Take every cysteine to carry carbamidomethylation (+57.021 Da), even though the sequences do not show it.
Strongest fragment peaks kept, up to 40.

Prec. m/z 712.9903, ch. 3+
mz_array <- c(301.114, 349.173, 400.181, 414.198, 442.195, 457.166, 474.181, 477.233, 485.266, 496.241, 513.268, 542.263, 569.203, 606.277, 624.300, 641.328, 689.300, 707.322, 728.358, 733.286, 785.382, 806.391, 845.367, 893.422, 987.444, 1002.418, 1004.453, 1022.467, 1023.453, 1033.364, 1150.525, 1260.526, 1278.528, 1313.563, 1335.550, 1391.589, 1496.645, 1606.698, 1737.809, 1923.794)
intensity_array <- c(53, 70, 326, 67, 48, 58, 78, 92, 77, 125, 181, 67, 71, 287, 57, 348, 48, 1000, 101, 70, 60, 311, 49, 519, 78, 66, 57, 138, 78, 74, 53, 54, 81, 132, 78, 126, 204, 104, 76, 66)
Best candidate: VDNALQSGN(deam)SQESVTEQDSK
Conf.: 95%
Formula: C84H137N25O40
Precursor mass error: +1.7 ppm
Explained intensity: 82%
Bond coverage: 13 of 19
Neutral mass: 2135.949 Da
Stretches of unproven order: V1-A4, N9-S10, D18-K20
Ions assigned: 301.114 (int. DNA) | 349.173 (y3) | 400.181 (b4) | 414.198 (int. DNAL) | 474.181 (int. TEQD) | 477.233 (y4) | 496.241 (b5-17) | 513.268 (b5) | 606.277 (y5) | 624.300 (b6-17) | 641.328 (b6) | 707.322 (y6) | 728.358 (b7) | 785.382 (b8) | 806.391 (y7) | 893.422 (y8) | 987.444 (b10) | 1004.453 (y9-18) | 1022.467 (y9) | 1150.525 (y10) | 1313.563 (b13-18) | 1335.550 (y12-17) | 1391.589 (y13-18) | 1496.645 (y14) | 1606.698 (y15-18)

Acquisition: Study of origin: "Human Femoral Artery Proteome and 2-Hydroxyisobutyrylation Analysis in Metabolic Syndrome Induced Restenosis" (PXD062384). The biological material was derived from Homo sapiens. Cleavage enzyme: trypsin. Acquisition was done on timsTOF Pro. Charge deconvolution was applied to those fragments whose charge was readable.